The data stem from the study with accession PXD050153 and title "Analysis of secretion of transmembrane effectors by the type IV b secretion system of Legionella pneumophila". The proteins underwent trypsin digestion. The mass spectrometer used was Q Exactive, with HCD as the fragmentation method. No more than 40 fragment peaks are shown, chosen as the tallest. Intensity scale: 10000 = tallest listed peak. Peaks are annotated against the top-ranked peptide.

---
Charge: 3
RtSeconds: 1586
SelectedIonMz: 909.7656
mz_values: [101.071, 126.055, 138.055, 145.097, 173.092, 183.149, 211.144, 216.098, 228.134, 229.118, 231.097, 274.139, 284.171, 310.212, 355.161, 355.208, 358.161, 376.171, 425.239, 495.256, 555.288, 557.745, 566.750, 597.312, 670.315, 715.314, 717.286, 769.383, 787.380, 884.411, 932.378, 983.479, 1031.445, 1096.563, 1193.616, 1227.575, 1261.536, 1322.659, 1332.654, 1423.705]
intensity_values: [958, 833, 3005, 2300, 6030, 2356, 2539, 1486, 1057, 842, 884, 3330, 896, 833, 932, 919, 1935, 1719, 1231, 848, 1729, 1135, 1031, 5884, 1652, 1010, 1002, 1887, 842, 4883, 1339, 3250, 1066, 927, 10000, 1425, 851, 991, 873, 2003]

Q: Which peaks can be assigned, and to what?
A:
  284.171 y2 +HK
  355.208 y3 +A
  555.288 y5 +AE
  670.315 y6 +D
  769.383 y7 +V
  884.411 y8 +D
  983.479 y9 +V
  1096.563 y10 +L
  1193.616 y11 +P
  597.312 y11²⁺
  1322.659 y12 +E
  1423.705 y13 +T
  1227.575 y23²⁺
  173.092 b2 +TA
  274.139 b3 +T
  495.256 b6-H2O
  145.097 a2
  183.149 int PL-CO
  211.144 int PL
  216.098 int SQ
  228.134 int QV
  231.097 int TE
  310.212 int PLV
  355.161 int PAAD
  425.239 int PLVD
  101.071 Q immonium

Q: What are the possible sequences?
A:
1) TATPAADM[Oxidation]SQSQVTEPLVDVDAEAHK - 99%

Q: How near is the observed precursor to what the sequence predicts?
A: Against the calculated m/z of 909.7641, the error is +1.6 ppm.